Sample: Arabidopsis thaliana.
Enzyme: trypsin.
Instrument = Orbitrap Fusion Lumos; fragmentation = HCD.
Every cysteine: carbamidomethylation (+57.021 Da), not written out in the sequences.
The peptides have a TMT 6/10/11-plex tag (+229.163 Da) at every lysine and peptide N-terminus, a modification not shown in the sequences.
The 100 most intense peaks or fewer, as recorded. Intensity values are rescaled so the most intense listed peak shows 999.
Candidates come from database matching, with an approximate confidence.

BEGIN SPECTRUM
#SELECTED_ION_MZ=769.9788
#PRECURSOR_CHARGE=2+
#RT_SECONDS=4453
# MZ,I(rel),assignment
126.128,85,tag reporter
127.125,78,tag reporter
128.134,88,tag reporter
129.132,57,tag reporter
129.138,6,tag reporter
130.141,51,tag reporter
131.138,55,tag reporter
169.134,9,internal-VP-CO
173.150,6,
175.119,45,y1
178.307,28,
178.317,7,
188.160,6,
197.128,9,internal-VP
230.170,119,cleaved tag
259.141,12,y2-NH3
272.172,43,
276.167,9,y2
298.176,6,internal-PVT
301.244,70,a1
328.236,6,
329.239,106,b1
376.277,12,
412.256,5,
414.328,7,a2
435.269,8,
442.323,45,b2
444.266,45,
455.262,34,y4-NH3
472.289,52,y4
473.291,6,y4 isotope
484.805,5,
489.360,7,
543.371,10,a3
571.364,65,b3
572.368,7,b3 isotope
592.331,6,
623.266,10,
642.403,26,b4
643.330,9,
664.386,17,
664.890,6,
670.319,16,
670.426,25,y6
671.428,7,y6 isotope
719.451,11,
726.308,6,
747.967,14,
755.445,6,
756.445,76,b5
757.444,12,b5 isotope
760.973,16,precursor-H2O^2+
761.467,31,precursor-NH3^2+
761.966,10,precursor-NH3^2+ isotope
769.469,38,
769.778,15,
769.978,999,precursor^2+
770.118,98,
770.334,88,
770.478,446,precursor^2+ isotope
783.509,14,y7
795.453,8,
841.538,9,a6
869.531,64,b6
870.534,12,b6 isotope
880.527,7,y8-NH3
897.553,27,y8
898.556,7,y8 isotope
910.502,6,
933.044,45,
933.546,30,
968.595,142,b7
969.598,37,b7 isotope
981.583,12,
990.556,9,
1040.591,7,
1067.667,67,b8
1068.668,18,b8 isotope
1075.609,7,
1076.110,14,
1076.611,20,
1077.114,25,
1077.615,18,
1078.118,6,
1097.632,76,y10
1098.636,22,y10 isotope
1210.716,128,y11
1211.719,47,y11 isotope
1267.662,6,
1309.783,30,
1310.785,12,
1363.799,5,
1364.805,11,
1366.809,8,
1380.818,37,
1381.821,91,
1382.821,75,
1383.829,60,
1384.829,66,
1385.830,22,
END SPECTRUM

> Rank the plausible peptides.
VIEANIVVPVTR
Confidence in the match: 0.99